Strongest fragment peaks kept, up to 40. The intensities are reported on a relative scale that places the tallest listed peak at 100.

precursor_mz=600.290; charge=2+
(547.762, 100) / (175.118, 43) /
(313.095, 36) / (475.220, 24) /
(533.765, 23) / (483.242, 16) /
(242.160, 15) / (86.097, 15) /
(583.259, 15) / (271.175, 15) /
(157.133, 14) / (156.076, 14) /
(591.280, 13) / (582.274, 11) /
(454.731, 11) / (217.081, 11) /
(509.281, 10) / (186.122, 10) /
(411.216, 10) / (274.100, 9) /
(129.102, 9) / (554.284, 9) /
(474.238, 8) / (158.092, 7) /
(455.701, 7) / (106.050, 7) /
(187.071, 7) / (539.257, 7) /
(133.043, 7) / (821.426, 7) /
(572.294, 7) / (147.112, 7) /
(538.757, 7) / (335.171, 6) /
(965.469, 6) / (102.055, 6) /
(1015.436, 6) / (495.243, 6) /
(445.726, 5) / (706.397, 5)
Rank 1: ALK[Carbamidomethyl]QHADSGES
Confidence in the match: 20%
Other contenders: ALKQH[Carbamidomethyl]ADSGES (confidence 20%)
Positional isomers that this scan does not fully resolve.
Fragment annotation under the best match: 86.097 is imm(L/I); 102.055 is imm(E); 106.050 is y1+; 157.133 is a2+; 187.071 is internal AD; 217.081 is y2-H2O+; 274.100 is y3-H2O+; 411.216 is b7++; 445.726 is b8-H2O++; 454.731 is b8++; 474.238 is b9-H2O++; 483.242 is b9++; 538.757 is b10-H2O++; 539.257 is b10-NH3++; 547.762 is b10++; 591.280 is precursor-H2O++; 706.397 is b6+; 821.426 is b7+; 965.469 is b9+; 1015.436 is y9+

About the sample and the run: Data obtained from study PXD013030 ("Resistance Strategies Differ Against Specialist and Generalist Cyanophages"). Sample conditions: organism: Synechococcus; treatment: cyanophage infection. Protease used: trypsin. The instrument in this experiment was Q Exactive; ions were fragmented by HCD.